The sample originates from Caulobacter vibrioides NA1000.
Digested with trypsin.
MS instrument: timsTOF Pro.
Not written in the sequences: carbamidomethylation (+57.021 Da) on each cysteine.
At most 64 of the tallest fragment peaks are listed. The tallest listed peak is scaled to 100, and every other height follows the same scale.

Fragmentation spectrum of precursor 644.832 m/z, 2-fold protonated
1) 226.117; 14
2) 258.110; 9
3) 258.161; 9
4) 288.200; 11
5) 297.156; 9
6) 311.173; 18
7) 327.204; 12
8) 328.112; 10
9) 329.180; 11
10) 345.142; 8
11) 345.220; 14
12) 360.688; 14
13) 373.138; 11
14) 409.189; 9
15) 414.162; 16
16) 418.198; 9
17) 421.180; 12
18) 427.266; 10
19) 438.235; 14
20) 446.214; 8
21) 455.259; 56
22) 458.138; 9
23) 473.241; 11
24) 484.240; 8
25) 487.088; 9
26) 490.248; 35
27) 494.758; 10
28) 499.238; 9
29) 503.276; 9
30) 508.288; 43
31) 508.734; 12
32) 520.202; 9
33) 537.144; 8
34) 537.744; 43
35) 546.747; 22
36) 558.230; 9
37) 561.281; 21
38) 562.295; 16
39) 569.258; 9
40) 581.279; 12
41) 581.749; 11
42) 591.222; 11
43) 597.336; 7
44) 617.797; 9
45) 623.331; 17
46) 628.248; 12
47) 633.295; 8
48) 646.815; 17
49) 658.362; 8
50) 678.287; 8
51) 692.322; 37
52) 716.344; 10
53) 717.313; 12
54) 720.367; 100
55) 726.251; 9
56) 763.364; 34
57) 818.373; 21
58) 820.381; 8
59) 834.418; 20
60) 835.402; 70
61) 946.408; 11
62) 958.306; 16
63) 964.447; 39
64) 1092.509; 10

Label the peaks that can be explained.
b4 = 327.204 | y8-NH3++ = 409.189 | a5 = 427.266 | b5-NH3 = 438.235 | b5 = 455.259 | y4 = 490.248 | b6-H2O = 508.288 | y10-NH3++ = 508.734 | y5 = 561.281 | b12-H2O++ = 562.295 | b7 = 597.336 | y6 = 692.322 | y7 = 763.364 | y8 = 834.418

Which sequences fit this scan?
- LAAAQAAMAN(+0.98)KVE | probable, 85%

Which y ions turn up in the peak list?
y4, y5, y6, y7 and y8.